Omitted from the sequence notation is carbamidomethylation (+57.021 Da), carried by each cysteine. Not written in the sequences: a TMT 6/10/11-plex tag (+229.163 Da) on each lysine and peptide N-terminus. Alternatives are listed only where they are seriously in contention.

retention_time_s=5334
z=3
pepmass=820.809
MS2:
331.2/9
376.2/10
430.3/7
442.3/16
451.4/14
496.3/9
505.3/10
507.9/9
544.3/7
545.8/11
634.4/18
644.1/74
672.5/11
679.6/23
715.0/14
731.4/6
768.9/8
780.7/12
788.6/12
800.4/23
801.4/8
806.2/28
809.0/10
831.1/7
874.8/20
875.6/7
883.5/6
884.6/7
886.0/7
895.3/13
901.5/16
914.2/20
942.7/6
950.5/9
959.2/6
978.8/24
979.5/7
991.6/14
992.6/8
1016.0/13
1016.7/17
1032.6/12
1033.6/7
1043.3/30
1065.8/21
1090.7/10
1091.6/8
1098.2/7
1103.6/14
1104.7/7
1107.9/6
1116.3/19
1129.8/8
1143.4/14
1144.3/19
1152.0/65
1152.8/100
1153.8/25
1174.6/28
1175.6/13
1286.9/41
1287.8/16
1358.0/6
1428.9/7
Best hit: TVNQQTMAAPVVKEEK
ID confidence: 0.99
Formula: C99[13C]12H189N24[15N]3O32S | Monoisotopic mass: 2459.4026 Da | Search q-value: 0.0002 | Source protein: Protein PRRC2C (PRRC2C, Q9Y520) | Protein positions: 1121-1136 | Protein's organism: Homo sapiens | Measured neutral mass: 2459.405 Da
Ions assigned: 376.2 -> y1 +K; 505.3 -> y2 +E; 634.4 -> y3 +E; 991.6 -> y4 +K; 496.3 -> y4 2+; 1090.7 -> y5 +V; 545.8 -> y5 2+; 1286.9 -> y7 +PV; 644.1 -> y7 2+; 1358.0 -> y8 +A; 679.6 -> y8 2+; 1428.9 -> y9 +A; 715.0 -> y9 2+; 780.7 -> y10 2+ +M; 831.1 -> y11 2+ +T; 895.3 -> y12 2+ +Q; 959.2 -> y13 2+ +Q; 1016.0 -> y14 2+ +N; 1065.8 -> y15 2+ +V; 331.2 -> b1 +T; 430.3 -> b2 +V; 544.3 -> b3 +N; 672.5 -> b4 +Q; 800.4 -> b5 +Q; 901.5 -> b6 +T; 451.4 -> b6 2+; 1032.6 -> b7 +M; 1103.6 -> b8 +A; 1174.6 -> b9 +A; 914.2 -> b13 2+; 978.8 -> b14 2+ +E; 1043.3 -> b15 2+ +E; 886.0 -> y12-H2O 2+; 883.5 -> b6-H2O; 801.4 -> b5 M+1; 992.6 -> y4 M+1; 1033.6 -> b7 M+1; 1091.6 -> y5 M+1; 1104.7 -> b8 M+1; 1175.6 -> b9 M+1; 1287.8 -> y7 M+1

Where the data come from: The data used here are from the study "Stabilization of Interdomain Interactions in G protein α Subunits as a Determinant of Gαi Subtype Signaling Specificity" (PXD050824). The sample derives from Homo sapiens. Digested with trypsin. MS instrument: Orbitrap Fusion | fragmentation: CID. Low-resolution MS/MS; allow 0.5 m/z on fragment masses.